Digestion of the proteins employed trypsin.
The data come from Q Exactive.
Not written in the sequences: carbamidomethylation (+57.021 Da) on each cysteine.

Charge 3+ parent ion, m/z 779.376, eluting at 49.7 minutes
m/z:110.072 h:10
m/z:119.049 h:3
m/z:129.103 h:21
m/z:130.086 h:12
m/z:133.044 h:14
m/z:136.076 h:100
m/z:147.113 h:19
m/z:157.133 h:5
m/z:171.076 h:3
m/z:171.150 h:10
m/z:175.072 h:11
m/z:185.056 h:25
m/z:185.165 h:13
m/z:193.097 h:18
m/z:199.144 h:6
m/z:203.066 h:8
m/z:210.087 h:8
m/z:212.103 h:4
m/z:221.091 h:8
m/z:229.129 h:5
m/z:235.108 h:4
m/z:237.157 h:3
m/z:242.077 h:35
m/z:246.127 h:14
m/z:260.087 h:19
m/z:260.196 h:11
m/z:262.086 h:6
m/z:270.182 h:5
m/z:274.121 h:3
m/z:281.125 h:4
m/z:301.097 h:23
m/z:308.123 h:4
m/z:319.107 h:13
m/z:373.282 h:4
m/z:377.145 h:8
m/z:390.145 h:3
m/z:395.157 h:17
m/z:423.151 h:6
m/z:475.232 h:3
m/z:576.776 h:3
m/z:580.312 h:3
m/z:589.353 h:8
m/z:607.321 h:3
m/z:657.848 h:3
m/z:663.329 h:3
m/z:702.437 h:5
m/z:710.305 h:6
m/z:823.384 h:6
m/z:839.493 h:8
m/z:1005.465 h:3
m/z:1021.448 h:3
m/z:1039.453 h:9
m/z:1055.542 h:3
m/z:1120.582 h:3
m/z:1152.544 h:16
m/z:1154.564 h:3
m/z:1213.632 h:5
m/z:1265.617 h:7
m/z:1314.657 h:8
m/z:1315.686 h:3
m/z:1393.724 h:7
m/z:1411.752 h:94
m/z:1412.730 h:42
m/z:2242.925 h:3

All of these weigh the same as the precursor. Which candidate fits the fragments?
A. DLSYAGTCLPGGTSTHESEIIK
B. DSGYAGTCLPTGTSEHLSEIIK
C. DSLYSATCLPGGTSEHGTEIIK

Answer: B

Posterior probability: 0.99
Annotation:
ion	m/z
y1+	147.113
y2+	260.196
y3+	373.282
y5+	589.353
y6+	702.437
y7+	839.493
y11+	1213.632
y11++	607.321
y12++	657.848
y13+	1411.752
b2+	203.066
b3+	260.087
b4+	423.151
y1-H2O+	129.103
y1-NH3+	130.086
y13-H2O+	1393.724
b2-H2O+	185.056
b3-H2O+	242.077
a2+	175.072
a4+	395.157
int(GY-CO)	193.097
int(GY)	221.091
int(YA)	235.108
int(CL-CO)	246.127
int(TC)	262.086
int(CL)	274.121
int(GTC-H2O)	301.097
int(SGY)	308.123
int(GTC)	319.107
int(AGTC)	390.145
imm. H	110.072
imm. C(cam)	133.044
imm. Y	136.076